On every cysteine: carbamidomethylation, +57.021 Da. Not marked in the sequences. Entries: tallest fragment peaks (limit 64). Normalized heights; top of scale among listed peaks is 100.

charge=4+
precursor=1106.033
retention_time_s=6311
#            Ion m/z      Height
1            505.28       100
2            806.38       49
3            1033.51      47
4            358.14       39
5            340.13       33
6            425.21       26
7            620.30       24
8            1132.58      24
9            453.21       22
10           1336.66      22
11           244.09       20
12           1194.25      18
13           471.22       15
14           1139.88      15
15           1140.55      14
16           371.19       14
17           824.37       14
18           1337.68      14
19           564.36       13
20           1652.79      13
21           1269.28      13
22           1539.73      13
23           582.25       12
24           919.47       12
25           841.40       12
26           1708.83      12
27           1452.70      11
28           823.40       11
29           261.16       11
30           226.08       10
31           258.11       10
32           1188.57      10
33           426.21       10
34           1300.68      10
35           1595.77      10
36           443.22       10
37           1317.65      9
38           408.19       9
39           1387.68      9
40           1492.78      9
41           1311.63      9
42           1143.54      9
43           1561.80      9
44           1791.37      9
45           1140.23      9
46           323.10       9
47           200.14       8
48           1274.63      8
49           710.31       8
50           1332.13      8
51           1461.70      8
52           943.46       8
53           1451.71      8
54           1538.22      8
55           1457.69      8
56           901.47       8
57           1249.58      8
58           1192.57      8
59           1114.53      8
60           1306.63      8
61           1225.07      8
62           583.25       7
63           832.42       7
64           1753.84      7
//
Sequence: ENNIEQIYPVNAISFHNIHNTFATGGSDGFVNIWDPFNK at M+1 [strong]
Formula: C201H287N53O61; Monoisotopic mass: 4419.0985 Da; Matched intensity: 62%; Bond coverage: 17 of 38; Protein match: Mitotic checkpoint protein BUB3 (BUB3, O43684); Precursor neutral mass: 4420.103 Da (M+1 peak)
Peak annotations: 226.08 (b2-H2O), 244.09 (b2), 258.11 (int EQ), 261.16 (y2), 340.13 (b3-H2O), 358.14 (b3), 371.19 (int IEQ), 443.22 (a4), 453.21 (b4-H2O), 471.22 (b4), 505.28 (y4), 582.25 (b5-H2O), 620.30 (y5), 710.31 (b6-H2O), 806.38 (y6), 823.40 (b7-H2O), 824.37 (b7-NH3), 841.40 (b7), 901.47 (y7-H2O), 919.47 (y7), 1033.51 (y8), 1132.58 (y9), 1336.66 (y11), 1451.71 (y12), 1452.70 (y12 13C), 1461.70 (y26++), 1595.77 (y14), 1652.79 (y15), 1708.83 (y31++)

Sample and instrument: Sample organism: Homo sapiens. Sample conditions: strain: NB4; material: cells; medium: RPMI-1640; method: label-free nanoLC-MS/MS, Q Exactive, Top10 HCD. The digestion used trypsin. MS2 fragmentation method: HCD.